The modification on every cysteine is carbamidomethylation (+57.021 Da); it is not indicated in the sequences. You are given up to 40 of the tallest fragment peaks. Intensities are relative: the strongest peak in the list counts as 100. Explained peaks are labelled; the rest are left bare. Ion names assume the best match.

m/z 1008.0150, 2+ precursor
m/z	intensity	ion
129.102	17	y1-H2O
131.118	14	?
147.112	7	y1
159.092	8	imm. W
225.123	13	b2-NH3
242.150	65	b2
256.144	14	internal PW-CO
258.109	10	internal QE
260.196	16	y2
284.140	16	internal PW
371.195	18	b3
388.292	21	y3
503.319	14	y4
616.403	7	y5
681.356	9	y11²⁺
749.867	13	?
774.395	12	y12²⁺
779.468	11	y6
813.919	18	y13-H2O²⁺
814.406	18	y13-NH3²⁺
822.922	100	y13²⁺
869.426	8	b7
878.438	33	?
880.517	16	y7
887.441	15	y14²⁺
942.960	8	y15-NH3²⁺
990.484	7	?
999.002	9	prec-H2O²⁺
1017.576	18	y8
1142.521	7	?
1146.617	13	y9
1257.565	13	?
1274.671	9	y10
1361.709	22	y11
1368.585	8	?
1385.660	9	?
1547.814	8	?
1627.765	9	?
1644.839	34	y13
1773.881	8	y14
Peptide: LQEPWSQEHTYLDKLK (0.99)
Precursor error: -0.3 ppm
Backbone bonds with an ion: 14 of 15
Residues whose order the peaks leave open: L1-Q2

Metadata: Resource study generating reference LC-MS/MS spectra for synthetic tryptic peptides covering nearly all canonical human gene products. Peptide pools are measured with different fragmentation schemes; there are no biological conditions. Sample conditions: run type: standard. The fragments were produced by HCD. The peptides are synthetic standards.